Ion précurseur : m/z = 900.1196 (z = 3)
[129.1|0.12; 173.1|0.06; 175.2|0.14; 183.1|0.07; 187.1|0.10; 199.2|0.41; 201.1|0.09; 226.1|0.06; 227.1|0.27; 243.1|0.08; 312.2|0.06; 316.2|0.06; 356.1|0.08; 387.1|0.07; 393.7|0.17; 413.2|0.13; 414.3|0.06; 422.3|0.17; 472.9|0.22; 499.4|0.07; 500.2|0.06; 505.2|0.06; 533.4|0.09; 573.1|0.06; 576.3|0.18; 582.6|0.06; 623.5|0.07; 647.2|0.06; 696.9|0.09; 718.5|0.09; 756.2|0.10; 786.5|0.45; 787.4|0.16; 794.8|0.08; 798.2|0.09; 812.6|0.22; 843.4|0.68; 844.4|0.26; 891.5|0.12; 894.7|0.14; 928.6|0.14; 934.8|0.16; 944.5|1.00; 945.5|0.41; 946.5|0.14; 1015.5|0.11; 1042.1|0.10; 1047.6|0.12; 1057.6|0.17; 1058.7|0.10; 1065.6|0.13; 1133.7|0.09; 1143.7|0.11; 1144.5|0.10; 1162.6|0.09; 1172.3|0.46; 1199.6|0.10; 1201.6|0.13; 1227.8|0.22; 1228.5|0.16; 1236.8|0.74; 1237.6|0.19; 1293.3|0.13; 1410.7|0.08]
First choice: LLEGEETRFSTFSGSITGPLYTHR - 99%
Modified residues: none | Mass error: -1.1 ppm | Share of listed intensity explained: 72% | Bonds covered: 15 of 23 | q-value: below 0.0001
Annotated peaks: y_1 175.2, a_2 199.2, b_2 227.1, y_2 312.2, b_3 356.1, y_6++ 393.7, y_3 or b_4 413.2, y_7++ 422.3, y_8++ 472.9, y_10++ 573.1, y_4 576.3, b_12-H2O++ 696.9, y_13++ 718.5, y_6 786.5, y_6 13C 787.4, y_15++ or b_15-H2O++ 812.6, y_7 843.4, y_7 13C 844.4, b_8 or b_17++ 928.6, y_8 944.5, y_8 13C 945.5, a_9 1047.6, y_9 1057.6, y_9 13C 1058.7, y_20++ or b_21++ 1143.7, b_10 1162.6, y_21++ 1172.3, y_11 1201.6, y_22-H2O++ 1227.8, y_22++ 1236.8, y_23++ 1293.3, b_12 1410.7

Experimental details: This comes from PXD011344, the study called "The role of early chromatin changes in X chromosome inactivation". Material from Mus musculus was analysed. Conditions of this sample: strain: TX1072 female embryonic stem cell line or derived clone; material: embryonic stem cell nuclear extract; extract: anti-FLAG immunoprecipitation, on-bead digest. The proteins had been digested by trypsin. Fragmentation was carried out by HCD, with Orbitrap Fusion as the instrument. MS2 resolution: low (0.5 m/z tolerance).